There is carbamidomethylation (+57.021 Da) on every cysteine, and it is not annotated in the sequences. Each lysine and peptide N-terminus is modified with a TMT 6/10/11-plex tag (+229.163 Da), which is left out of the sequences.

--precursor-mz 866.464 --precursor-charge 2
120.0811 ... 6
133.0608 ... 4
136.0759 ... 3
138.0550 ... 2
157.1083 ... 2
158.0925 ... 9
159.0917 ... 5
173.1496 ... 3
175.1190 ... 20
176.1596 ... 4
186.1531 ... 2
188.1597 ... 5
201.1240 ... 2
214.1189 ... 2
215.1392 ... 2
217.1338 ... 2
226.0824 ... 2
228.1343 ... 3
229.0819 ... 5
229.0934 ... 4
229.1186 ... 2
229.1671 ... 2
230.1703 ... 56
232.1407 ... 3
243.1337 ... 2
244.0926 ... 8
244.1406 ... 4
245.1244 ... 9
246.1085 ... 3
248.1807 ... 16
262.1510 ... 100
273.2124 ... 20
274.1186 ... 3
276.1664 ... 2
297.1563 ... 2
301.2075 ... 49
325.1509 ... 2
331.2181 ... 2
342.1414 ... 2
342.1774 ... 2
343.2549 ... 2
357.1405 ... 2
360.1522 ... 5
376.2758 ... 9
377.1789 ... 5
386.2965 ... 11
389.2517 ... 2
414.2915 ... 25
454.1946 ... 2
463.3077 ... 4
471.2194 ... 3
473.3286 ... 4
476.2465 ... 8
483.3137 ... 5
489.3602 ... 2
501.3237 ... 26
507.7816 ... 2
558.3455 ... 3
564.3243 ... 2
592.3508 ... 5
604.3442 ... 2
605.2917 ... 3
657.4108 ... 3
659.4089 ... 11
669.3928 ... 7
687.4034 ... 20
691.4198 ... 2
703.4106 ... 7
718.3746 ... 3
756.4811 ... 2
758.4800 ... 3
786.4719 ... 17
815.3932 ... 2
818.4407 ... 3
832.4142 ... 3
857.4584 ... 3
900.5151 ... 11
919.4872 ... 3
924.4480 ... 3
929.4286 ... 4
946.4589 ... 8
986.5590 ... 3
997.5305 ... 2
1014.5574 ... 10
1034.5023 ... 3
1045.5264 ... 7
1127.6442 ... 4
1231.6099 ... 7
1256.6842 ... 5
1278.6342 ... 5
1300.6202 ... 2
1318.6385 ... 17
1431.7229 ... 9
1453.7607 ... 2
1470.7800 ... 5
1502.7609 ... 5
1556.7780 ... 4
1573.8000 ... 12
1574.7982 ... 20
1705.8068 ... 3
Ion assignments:
- y1+ +R, 175.1190
- y2+ +S, 262.1510
- y3+ +D, 377.1789
- y4+ +V, 476.2465
- y5+ +E, 605.2917
- y6+ +L, 718.3746
- y7+ +N, 832.4142
- y8+ +N, 946.4589
- y9+ +V, 1045.5264
- y10+ +W, 1231.6099
- y11+ +S, 1318.6385
- y12+ +I, 1431.7229
- b1+ +A, 301.2075
- b2+ +I, 414.2915
- b3+ +S, 501.3237
- b4+ +W, 687.4034
- b5+ +V, 786.4719
- b6+ +N, 900.5151
- b7+ +N, 1014.5574
- b8+ +L, 1127.6442
- b9+ +E, 1256.6842
- b11+ +VD, 1470.7800
- y1-H2O+, 157.1083
- y1-NH3+, 158.0925
- y2-H2O+, 244.1406
- y2-NH3+, 245.1244
- y3-NH3+, 360.1522
- y7-NH3+, 815.3932
- y8-NH3+, 929.4286
- y11-H2O+, 1300.6202
- b3-H2O+, 483.3137
- b4-H2O+, 669.3928
- b7-NH3+, 997.5305
- b11-NH3+, 1453.7607
- a1+, 273.2124
- a2+, 386.2965
- a3+, 473.3286
- a4+, 659.4089
- a5+, 758.4800
- a7+, 986.5590
- p-H2O++, 857.4584
- internal IS, 201.1240
- internal VN, 214.1189
- internal LE-CO, 215.1392
- internal NL, 228.1343
- internal NN, 229.0934
- internal EV, 229.1186
- internal LE, 243.1337
- internal SW, 274.1186
- internal NNL, 342.1774
- internal NNLE, 471.2194
- Imm-W, 159.0917
- intact tag, 230.1703
Call: AISWVNNLEVDSR (confident, 99%)
Mods: only the fixed ones
Share of listed intensity explained: 74%
Backbone bonds with an ion: 12 of 12
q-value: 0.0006
Source protein: UDP-glucose:glycoprotein glucosyltransferase 1 (UGGT1, Q9NYU2)
Residues: 457-469
Neutral mass: 1730.913 Da
Peptide ends: one end was not made by the enzyme
Order not shown by the fragments: none

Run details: Derived from Homo sapiens. Sample details: material: lung tissue; clinical group: never-smoker lung adenocarcinoma without EGFR or ALK alteration; extract: tryptic peptides, high-pH reversed-phase fraction, global proteome; fraction: 1. Digestion: trypsin. Mass spectrometer: Q Exactive. Fragmentation method: HCD.